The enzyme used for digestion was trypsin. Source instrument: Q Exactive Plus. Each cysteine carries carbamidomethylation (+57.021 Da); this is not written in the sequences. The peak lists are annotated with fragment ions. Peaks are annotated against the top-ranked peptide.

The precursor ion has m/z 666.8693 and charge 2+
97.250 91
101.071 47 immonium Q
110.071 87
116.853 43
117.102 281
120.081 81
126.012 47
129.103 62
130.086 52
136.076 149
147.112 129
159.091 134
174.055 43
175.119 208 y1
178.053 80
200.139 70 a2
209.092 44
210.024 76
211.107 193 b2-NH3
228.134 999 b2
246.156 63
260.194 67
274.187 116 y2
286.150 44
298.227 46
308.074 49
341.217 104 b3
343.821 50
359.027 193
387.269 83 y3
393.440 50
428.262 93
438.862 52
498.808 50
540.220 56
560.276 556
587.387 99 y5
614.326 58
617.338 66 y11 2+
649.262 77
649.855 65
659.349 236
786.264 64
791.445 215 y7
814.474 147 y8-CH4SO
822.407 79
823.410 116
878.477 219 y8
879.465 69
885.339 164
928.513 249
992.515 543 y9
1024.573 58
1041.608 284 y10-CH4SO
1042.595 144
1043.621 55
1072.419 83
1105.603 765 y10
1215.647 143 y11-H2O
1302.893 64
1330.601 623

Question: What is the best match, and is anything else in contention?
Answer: {"VQLNSGM[Oxidation]SLIVR": "high"}

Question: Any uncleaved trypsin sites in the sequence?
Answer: No missed cleavages.

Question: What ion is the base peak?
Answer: m/z: 228.134 | Ion: b2 | Description: the first 2 residues (VQ), charge 1+

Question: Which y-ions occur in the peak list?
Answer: y1, y2, y3, y5, y7, y8, y9, y10 and y11.

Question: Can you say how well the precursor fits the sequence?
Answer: The m/z calculates to 666.8688, so the error is +0.7 ppm.